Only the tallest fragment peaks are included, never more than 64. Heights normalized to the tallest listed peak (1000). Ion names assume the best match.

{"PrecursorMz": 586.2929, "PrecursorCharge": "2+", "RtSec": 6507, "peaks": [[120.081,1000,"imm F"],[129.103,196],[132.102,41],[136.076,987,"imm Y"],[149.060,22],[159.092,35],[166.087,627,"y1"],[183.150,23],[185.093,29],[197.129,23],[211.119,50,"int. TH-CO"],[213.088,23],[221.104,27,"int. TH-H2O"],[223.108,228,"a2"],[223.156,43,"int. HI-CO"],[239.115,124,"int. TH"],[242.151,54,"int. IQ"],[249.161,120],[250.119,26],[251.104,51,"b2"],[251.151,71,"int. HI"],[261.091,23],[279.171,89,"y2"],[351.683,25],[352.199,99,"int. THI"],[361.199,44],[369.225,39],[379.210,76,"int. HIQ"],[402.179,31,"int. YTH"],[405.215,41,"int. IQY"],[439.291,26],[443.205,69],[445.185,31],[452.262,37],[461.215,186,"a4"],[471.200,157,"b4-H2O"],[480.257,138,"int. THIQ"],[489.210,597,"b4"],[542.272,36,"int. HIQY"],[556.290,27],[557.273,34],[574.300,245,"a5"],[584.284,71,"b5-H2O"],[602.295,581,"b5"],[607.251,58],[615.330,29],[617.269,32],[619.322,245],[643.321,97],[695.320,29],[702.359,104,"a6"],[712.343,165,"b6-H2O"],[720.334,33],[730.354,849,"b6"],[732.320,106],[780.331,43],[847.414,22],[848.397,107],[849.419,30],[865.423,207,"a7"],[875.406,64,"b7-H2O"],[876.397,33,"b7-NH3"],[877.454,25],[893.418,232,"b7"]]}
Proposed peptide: SYTHIQYLF, firm, 99%
Mods: none
Elemental formula: C57H78N12O15
Calculated mass: 1170.5710 Da
Error: +0.2 ppm
Share of listed intensity explained: 81%
Bond coverage: 6 of 8
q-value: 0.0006
Protein match: SH2 domain-containing protein 3C (SH2D3C, Q8N5H7)

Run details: Taxon: Homo sapiens. Sample conditions: material: lung tumor tissue; clinical group: non-small cell lung carcinoma; extract: MHC class I immunoprecipitation (W6/32), eluted peptides. Measurement was carried out with no protease digestion. For these measurements the instrument was orbitrap.